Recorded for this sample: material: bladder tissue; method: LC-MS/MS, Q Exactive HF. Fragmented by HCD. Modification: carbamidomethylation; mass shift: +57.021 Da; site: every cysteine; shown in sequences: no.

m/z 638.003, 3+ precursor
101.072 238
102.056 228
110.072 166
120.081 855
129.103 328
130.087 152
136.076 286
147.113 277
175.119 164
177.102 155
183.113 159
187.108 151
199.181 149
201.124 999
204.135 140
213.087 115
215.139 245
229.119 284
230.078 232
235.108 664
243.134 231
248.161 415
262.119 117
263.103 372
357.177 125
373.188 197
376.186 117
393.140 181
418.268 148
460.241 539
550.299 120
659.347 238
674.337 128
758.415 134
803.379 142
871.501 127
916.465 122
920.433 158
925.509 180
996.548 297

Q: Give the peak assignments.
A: y1 +K = 147.113, y2 +T = 248.161, y4 +GL = 418.268, y8 = 925.509, y9 +A = 996.548, b2 +N(+0.98)L = 229.119, b3 +Q = 357.177, b7 = 803.379, b8 +L = 916.465, y1-H2O = 129.103, y1-NH3 = 130.087, a2 = 201.124, internal-LT = 215.139, internal-FN = 262.119, imm. Q = 101.072, imm. E = 102.056, imm. H = 110.072, imm. F = 120.081

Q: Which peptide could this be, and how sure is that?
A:
  N(+0.98)LQNAFNLAEQHLGLTK | firm

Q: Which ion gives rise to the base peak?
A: m/z 201.124, ion a2, the first 2 residues (NL), charge 1+, minus CO.

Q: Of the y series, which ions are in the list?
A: y1, y2, y4, y8 and y9.

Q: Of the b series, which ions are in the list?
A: b2, b3, b7 and b8.

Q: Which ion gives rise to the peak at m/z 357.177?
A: m/z 357.177 is b3: the first 3 residues (NLQ), charge 1+.